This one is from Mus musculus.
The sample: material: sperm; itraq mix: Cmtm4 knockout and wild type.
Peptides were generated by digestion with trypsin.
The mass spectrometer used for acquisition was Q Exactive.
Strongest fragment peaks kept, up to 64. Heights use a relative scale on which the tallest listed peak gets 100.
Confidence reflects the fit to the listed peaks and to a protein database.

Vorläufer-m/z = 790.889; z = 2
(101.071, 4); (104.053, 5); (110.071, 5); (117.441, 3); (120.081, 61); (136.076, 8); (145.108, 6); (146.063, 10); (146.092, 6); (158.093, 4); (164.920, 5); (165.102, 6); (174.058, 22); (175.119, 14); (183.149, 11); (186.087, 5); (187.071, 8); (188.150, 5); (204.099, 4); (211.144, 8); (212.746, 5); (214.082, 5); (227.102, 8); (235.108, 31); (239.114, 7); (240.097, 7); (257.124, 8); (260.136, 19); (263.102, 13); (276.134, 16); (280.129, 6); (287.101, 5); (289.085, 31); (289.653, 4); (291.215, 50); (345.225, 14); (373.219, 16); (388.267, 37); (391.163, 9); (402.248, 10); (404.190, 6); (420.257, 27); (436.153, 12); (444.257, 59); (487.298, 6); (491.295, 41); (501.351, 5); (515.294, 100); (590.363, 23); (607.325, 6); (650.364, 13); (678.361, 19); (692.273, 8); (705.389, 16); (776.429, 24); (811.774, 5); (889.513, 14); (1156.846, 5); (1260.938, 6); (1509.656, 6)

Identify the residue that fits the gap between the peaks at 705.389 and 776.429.
They sit 71.040 apart, and that matches alanine (A) (residue mass 71.037).

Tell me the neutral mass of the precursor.
Subtract 1.00728 from the m/z and multiply the result by 2: 1579.763 Da.

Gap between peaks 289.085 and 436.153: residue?
It works out to 147.068, which fits phenylalanine (F) (residue mass 147.068).

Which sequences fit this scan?
(ac)-MDFQQLADVAEK(itraq4)
Posterior probability: 99%

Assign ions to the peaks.
291.215 y1 | 420.257 y2 | 491.295 y3 | 590.363 y4 | 705.389 y5 | 776.429 y6 | 889.513 y7 | 174.058 b1 | 289.085 b2 | 436.153 b3 | 692.273 b5 | 402.248 y2-H2O | 146.063 a1 | 391.163 internal-DFQ | 404.190 internal-FQQ | 101.071 immonium Q | 104.053 immonium M | 120.081 immonium F | 145.108 cleaved tag

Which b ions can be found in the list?
b1, b2, b3 and b5.

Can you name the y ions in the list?
y1, y2, y3, y4, y5, y6 and y7.

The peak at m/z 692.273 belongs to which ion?
It is b5 at m/z 692.273: the first 5 residues (MDFQQ), charge 1+.